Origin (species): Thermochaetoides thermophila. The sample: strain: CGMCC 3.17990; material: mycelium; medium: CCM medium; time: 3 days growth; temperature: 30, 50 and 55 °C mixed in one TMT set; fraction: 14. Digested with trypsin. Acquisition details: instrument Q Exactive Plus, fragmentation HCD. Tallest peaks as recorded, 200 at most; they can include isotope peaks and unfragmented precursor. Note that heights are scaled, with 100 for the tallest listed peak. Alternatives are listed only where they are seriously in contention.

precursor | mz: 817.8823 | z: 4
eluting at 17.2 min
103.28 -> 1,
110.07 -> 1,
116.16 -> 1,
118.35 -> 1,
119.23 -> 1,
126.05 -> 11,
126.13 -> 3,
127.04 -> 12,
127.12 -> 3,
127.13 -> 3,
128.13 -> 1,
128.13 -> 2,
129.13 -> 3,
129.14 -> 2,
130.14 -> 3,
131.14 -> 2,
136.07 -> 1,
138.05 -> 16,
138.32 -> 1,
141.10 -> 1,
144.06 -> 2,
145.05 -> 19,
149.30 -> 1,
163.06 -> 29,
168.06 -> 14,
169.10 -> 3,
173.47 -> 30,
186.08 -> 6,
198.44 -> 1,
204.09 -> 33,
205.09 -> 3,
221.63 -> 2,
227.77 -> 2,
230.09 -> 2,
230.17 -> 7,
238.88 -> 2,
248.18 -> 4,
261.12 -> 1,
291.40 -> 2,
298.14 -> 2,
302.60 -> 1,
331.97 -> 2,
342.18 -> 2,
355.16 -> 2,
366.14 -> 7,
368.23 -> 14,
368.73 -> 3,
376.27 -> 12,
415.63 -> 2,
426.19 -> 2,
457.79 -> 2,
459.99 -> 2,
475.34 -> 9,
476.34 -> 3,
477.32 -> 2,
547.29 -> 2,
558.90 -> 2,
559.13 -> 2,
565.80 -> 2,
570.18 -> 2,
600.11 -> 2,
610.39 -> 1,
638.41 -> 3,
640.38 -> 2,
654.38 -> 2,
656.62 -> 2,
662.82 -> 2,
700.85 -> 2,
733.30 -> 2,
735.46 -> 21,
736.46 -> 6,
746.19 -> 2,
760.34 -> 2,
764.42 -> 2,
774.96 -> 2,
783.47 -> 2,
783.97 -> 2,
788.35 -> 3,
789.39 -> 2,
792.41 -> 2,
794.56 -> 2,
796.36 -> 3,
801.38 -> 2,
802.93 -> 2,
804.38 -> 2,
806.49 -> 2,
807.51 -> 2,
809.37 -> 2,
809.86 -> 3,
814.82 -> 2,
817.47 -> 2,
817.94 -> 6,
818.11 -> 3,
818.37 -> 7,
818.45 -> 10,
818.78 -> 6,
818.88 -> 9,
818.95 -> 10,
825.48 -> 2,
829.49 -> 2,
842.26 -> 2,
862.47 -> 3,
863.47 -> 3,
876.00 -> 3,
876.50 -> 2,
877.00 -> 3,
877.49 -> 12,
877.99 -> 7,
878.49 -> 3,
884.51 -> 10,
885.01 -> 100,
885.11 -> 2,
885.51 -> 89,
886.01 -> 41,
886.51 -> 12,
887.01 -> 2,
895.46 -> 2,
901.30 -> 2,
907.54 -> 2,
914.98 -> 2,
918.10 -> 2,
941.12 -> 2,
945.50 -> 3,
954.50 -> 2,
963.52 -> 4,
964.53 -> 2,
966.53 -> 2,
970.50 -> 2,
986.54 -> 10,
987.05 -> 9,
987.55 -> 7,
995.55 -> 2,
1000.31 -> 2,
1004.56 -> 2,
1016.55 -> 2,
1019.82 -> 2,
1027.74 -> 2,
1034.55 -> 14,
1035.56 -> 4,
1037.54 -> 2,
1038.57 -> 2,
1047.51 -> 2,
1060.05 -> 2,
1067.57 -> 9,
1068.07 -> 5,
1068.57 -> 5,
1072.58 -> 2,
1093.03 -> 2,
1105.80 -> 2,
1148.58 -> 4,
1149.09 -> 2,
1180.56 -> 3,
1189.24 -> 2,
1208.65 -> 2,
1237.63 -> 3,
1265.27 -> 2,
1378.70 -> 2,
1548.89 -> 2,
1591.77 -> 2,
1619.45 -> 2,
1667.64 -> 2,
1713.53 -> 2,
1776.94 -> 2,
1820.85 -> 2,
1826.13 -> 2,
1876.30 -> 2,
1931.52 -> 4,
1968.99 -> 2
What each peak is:
y1+ +K[TMT6plex]: 376.27
y2+ +V: 475.34
y3+ +Y: 638.41
y4+ +P: 735.46
y4++: 368.23
y5+ +A: 806.49
y6+ +T: 907.54
oxonium HexNAc fragment: 138.05
oxonium HexNAc fragment: 144.06
oxonium HexNAc-2H2O: 168.06
oxonium HexNAc-H2O: 186.08
oxonium HexNAc: 204.09
oxonium HexHexNAc: 366.14
Y1++: 885.01
Y2++: 986.54
Y3++: 1067.57
AP-CO internal: 141.10
AP internal: 169.10
PY internal: 261.12
whole tag: 230.17
tag reporter: 126.13
tag reporter: 127.12
tag reporter: 127.13
tag reporter: 128.13
tag reporter: 128.13
tag reporter: 129.13
tag reporter: 129.14
tag reporter: 130.14
tag reporter: 131.14
oxonium HexNAc iso1: 205.09
y4++ iso1: 368.73
y2+ iso1: 476.34
y4+ iso1: 736.46
Y1++ iso1: 885.51
Y1++ iso2: 886.01
Y1++ iso3: 886.51
Y2++ iso1: 987.05
Y2++ iso2: 987.55
Y3++ iso1: 1068.07
Y3++ iso2: 1068.57
Rank 1: [TMT6plex]-N[Glycan:HexNAc2Hex8]TTLTAPYVK[TMT6plex]
Assignment confidence: highly likely
PTMs: a TMT 6/10/11-plex tag on the N-terminus, an N-glycan of composition HexNAc2Hex8 on N1 and a TMT 6/10/11-plex tag on K10 | Formula: C130[13C]8H228N16[15N]2O70 | Precursor mass error: -1.3 ppm | Bonds covered: 6 of 9 | Source protein: 1,3-beta-glucanosyltransferase (CTHT_0035460, G0S6S8) | Organism: Chaetomium thermophilum | Precursor neutral mass: 3267.500 Da | Residues the ladder does not order: N1-L4